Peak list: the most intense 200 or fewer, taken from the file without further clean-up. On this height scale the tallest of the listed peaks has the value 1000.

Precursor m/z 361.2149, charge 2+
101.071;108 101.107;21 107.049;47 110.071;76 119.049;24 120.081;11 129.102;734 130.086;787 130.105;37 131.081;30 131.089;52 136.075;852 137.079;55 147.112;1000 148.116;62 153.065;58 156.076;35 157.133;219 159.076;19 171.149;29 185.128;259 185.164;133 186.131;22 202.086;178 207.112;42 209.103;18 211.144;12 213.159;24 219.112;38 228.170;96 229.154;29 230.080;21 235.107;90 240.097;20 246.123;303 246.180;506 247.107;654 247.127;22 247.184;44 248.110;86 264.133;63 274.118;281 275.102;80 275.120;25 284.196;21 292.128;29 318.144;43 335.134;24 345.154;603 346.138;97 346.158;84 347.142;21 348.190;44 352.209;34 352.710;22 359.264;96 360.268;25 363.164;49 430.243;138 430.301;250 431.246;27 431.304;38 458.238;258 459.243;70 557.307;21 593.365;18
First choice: GAYALVK
Estimated confidence: 40%
Alternative assignments: GAYAVLK (25%)
These differ by one swap of neighbours.
Precursor neutral mass: 720.415 Da
What each peak is under the best match: 101.071 a2, 101.107 immonium K, 129.102 y1-H2O, 130.086 y1-NH3, 130.105 y1-H2O iso1, 131.089 y1-NH3 iso1, 136.075 immonium Y, 137.079 immonium Y iso1, 147.112 y1, 148.116 y1 iso1, 157.133 int AL-CO, 185.128 int AL, 185.164 int LV-CO, 186.131 int AL iso1, 207.112 int AY-CO, 213.159 int LV, 228.170 y2-H2O, 229.154 y2-NH3, 235.107 int AY, 246.180 y2, 247.184 y2 iso1, 264.133 a3, 274.118 b3-H2O, 275.120 b3-H2O iso1, 284.196 int ALV, 292.128 b3, 345.154 b4-H2O, 346.158 b4-H2O iso1, 348.190 int YAL, 352.209 parent-H2O++, 352.710 parent-H2O++ iso1, 359.264 y3, 360.268 y3 iso1, 363.164 b4, 430.301 y4, 431.304 y4 iso1, 458.238 b5-H2O, 459.243 b5-H2O iso1, 557.307 b6-H2O, 593.365 y5

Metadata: Protease for the digest: trypsin.